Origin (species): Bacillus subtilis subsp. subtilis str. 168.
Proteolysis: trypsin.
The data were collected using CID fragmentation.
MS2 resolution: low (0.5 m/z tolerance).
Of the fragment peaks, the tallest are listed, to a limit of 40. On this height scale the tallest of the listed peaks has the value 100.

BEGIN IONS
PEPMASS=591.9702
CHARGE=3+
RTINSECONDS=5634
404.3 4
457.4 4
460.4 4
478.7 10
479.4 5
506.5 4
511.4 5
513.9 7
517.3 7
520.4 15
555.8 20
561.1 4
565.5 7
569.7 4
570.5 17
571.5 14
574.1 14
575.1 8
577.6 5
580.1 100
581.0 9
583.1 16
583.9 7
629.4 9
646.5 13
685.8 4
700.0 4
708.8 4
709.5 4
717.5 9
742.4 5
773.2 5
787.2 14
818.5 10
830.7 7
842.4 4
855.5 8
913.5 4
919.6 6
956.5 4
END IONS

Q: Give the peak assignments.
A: y3 at 404.3, y8(2+) at 460.4, b8(2+) at 478.7, y4 at 517.3, b9-18(2+) at 520.4, b10-18(2+) at 555.8, b11(2+) or y5-17 at 629.4, y5 at 646.5, y6 at 717.5, b6 at 742.4, y7 at 818.5, y14(2+) at 830.7, b7 at 855.5, y8 at 919.6, b8 at 956.5

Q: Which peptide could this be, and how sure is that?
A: (+43.01)-ANEIRDLTTAEIEQK [85%]

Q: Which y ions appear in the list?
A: y3, y4, y5, y6, y7, y8 and y14.

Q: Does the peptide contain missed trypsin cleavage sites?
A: Total missed: 1 (after R5).